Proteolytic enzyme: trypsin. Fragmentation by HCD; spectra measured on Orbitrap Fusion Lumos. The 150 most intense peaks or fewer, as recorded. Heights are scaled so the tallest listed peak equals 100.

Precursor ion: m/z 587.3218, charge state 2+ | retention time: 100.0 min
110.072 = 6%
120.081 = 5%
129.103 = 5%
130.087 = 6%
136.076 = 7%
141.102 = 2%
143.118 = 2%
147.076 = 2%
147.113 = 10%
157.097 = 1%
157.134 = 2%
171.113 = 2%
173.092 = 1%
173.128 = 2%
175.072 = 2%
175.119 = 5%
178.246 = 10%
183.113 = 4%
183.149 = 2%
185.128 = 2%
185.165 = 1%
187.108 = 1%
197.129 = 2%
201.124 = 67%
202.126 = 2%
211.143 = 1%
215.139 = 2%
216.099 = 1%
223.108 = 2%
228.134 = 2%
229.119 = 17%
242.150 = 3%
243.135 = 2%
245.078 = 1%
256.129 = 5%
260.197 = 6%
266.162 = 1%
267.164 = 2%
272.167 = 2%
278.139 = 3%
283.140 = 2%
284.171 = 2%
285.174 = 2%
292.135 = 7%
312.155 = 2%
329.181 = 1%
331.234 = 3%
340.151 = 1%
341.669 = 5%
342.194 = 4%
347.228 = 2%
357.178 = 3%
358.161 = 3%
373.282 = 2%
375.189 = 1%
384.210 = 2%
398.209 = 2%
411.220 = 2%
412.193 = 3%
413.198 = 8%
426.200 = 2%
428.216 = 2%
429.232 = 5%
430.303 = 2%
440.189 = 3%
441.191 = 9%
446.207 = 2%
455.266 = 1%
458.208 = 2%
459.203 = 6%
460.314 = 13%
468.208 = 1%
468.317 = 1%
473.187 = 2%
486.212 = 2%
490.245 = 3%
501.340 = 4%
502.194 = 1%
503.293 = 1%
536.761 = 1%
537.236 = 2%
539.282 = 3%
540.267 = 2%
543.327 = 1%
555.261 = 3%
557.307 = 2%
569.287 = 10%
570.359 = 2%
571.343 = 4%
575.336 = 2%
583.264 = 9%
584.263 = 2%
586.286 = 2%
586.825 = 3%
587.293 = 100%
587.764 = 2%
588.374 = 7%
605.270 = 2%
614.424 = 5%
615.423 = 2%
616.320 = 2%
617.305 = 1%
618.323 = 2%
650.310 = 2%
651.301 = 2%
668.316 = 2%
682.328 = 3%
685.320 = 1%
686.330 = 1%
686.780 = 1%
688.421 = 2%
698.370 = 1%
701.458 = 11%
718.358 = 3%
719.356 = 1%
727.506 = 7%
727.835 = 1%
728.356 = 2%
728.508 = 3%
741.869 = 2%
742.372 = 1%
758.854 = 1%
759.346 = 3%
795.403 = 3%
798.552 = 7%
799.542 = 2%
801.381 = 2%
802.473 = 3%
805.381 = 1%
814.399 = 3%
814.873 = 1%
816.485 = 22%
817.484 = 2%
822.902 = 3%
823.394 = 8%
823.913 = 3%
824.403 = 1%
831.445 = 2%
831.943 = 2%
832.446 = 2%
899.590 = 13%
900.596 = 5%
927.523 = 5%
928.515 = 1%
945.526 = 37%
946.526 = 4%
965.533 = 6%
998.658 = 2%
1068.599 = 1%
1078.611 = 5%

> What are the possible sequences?
DLEDLQSLLK
Probability: 99%

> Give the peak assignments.
y1-H2O 129.103 | y1-NH3 130.087 | y1 147.113 | a2 201.124 | a2 13C 202.126 | internal-LE-CO 215.139 | internal-QS 216.099 | b2 229.119 | internal-LQ 242.150 | internal-LE 243.135 | internal-ED 245.078 | y2 260.197 | internal-LQS 329.181 | b3-H2O 340.151 | internal-DLQ 357.178 | b3 358.161 | y3 373.282 | y4 460.314 | b4 473.187 | y5-H2O 570.359 | y5-NH3 571.343 | y6 701.458 | y7 816.485 | y7 13C 817.484 | y8-H2O 927.523 | y8 945.526 | y8 13C 946.526
Likely interfering peptide: SSVTALLAVALK (2+), giving b2 175.072 | y3 331.234 | b4 375.189 | y4 430.303 | y5 501.340 | y6 614.424 | y7 727.506 | y8 798.552 | y9 899.590 | y10 998.658